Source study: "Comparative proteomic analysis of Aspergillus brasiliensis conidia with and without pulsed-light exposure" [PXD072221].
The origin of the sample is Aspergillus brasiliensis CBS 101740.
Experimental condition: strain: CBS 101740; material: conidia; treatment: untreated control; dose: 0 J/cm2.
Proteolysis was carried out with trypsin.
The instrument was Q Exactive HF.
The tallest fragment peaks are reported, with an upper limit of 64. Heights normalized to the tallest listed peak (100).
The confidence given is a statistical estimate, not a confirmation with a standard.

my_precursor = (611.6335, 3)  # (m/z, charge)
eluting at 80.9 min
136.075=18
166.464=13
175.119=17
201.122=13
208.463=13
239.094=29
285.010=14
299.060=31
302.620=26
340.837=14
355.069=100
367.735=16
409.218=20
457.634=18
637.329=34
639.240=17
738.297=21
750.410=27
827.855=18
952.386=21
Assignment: DGAHEEVMTILDLYAR - 0.90
PTMs: none
Chemical formula: C79H125N21O27S
Theoretical neutral mass: 1831.8774 Da
Intensity explained: 36%
From protein: proline--tRNA ligase (ASPBRDRAFT_187593, A0A1L9U5D7)
Species: Aspergillus brasiliensis
Residues the ladder does not order: D1-E6, M8-I10, D12-L13, Y14-A15
Peak identities:
136.075=18 = imm(Y)
166.464=13 = ?
175.119=17 = y1
201.122=13 = ?
208.463=13 = ?
239.094=29 = ?
285.010=14 = ?
299.060=31 = ?
302.620=26 = ?
340.837=14 = ?
355.069=100 = ?
367.735=16 = ?
409.218=20 = y3
457.634=18 = ?
637.329=34 = y5
639.240=17 = b6
738.297=21 = b7
750.410=27 = y6
827.855=18 = ?
952.386=21 = b9-H2O